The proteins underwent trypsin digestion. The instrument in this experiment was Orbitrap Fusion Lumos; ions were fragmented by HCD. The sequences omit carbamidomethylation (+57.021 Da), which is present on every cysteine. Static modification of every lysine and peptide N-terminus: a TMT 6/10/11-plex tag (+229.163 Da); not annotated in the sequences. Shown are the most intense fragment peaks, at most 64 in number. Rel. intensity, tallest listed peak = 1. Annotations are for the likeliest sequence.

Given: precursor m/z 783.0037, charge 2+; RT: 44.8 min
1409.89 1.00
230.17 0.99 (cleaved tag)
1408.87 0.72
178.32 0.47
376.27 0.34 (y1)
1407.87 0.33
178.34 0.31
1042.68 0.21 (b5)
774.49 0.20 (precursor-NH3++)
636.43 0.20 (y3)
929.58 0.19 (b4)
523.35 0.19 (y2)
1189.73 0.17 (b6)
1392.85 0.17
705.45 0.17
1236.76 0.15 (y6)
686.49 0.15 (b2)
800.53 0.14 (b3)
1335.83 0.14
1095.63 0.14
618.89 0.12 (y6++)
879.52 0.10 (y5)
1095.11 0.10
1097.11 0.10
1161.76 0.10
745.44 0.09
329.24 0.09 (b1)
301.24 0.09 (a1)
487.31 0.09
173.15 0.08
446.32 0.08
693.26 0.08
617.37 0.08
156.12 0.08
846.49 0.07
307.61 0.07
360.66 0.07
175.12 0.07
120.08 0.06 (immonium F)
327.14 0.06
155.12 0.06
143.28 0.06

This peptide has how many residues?
Number of residues: 7.

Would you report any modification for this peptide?
No, none to report.

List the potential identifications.
VKNELFK
Confidence in the match: 0.99

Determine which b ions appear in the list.
b1, b2, b3, b4, b5 and b6.

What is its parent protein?
Hydroxyacyl-coenzyme A dehydrogenase, mitochondrial (HADH, Q16836), residues 126 to 132.

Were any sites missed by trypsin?
n = 1; after K2.

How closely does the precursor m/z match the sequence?
The calculated m/z is 783.0051, so the error is -1.8 ppm.